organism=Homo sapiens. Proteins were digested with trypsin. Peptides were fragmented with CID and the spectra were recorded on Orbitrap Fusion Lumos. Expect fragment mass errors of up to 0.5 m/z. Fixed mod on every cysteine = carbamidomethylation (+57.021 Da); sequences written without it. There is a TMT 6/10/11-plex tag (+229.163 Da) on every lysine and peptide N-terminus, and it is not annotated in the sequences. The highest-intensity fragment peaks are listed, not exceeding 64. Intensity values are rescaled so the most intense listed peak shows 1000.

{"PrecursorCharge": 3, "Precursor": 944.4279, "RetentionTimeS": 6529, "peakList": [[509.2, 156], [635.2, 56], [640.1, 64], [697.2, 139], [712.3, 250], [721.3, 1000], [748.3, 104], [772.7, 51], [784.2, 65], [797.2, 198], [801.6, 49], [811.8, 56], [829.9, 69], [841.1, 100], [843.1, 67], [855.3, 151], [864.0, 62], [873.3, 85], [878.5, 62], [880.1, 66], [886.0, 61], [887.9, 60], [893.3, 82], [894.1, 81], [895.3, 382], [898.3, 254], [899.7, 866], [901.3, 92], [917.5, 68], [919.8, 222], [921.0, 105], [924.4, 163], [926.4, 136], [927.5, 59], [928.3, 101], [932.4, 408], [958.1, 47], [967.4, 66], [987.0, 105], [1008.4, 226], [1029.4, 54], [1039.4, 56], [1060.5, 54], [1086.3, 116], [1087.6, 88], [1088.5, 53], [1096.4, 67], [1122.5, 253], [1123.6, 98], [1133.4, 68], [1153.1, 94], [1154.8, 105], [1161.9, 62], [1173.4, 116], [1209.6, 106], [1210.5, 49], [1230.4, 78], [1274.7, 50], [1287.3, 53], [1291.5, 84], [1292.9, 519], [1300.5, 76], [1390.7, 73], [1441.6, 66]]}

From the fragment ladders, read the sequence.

The precursor m/z of 944.4279 at charge 3+ translates to a neutral mass of 2830.262 Da.

y ions, from the C-terminus, starting at water plus a proton (19.018):
y? 509.2: +490.2 = a gap (residues unknown)
y? 640.1: +130.9 = M
y? 697.2: +57.1 = G
y? 784.2: +87.0 = S
y? 841.1: +56.9 = G
y? 898.3: +57.2 = G
y? 1029.4: +131.1 = M
y? 1086.3: +56.9 = G
y? 1173.4: +87.1 = S
y? 1230.4: +57.0 = G
y? 1287.3: +56.9 = G
y? 1441.6: +154.3 = perhaps G + P (order unknown)
The last y ion falls 1389.7 short of MH+, which corresponds to a gap (residues unknown)

b series, read from the N-terminus, starting from a proton (1.007):
b? 635.2: +634.2 = a gap (residues unknown)
b? 748.3: +113.1 = L/I
b? 895.3: +147.0 = F
b? 1008.4: +113.1 = L/I
b? 1122.5: +114.1 = N
b? 1209.6: +87.1 = S
b? 1390.7: +181.1 = a gap (residues unknown)

Sequence with mass gaps: <gap 634.2>LFLNS<gap 181.1><gap 154.3>GGSGMGGSGM<gap 490.2>. Mass does not tell L from I, so L stands for either.

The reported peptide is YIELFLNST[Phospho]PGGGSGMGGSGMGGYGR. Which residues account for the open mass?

634.2 = [TMT6plex]-YIE (calculated 634.353)
181.1 = T[Phospho] (calculated 181.014)
154.3 = PG (calculated 154.074)
490.2 = GGYGR (calculated 490.229)
Calculated mass 2830.266 Da; observed 2830.262 Da.

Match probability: 0.90
Other candidates: YIELFLNS[Phospho]TPGGGSGMGGSGMGGYGR (0.10)
Fragment annotation for the first candidate:
509.2  y5
640.1  y6
697.2  y7
784.2  y8
841.1  y9
898.3  y10
1029.4  y11
1086.3  y12
1173.4  y13
1230.4  y14
1287.3  y15
1441.6  y17
721.3  y17++
811.8  y18++
855.3  y19++
635.2  b3
748.3  b4
895.3  b5
1008.4  b6
1122.5  b7
1209.6  b8
1390.7  b9
829.9  b13++
873.3  b14++
967.4  b16++
1096.4  b20++
1161.9  b21++
1300.5  b24++
712.3  y17-H2O++
919.8  y21-H3PO4++
987.0  b17-H2O++
1087.6  b20-H2O++
1153.1  b21-H2O++
1291.5  b24-H2O++
1123.6  b7 isotope
1210.5  b8 isotope